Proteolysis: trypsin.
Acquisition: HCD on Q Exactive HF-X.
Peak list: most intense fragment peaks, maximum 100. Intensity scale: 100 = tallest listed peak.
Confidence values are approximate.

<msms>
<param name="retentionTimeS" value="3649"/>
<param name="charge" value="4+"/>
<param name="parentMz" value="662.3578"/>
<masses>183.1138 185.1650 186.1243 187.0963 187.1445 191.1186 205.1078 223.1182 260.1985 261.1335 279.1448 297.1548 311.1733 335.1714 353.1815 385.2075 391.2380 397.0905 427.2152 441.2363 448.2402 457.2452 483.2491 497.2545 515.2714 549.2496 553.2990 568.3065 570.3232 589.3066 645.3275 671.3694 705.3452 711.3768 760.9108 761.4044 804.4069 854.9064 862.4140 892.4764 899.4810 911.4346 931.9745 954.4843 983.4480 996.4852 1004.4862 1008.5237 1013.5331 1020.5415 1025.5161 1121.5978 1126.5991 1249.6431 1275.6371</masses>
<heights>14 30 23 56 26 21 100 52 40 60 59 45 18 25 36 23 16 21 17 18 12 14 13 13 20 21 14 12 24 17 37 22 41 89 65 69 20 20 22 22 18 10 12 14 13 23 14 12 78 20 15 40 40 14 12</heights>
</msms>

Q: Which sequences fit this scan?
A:
#1 LKDNVTLDNIVTAQTQNFNKEIK: 99%

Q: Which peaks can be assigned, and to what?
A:
260.1985 → y2
441.2363 → b8-H2O++
553.2990 → b5-NH3
570.3232 → b5
671.3694 → b6
711.3768 → y12++
760.9108 → y13++
761.4044 → y6-NH3
892.4764 → y7
899.4810 → b8
931.9745 → y16++
996.4852 → b9-NH3
1008.5237 → b18++
1013.5331 → b9
1020.5415 → y8
1121.5978 → y9
1126.5991 → b10
1249.6431 → y10

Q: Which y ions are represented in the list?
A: y2, y7, y8, y9, y10, y12, y13 and y16.

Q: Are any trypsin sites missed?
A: 2 (after K2 and K20).

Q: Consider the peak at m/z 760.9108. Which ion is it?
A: mz=760.9108; ion=y13++; description=the last 13 residues (VTAQTQNFNKEIK), charge 2+

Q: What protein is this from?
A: Importin-7, putative (PF3D7_0706000, C0H4L1), residues 1112 to 1134.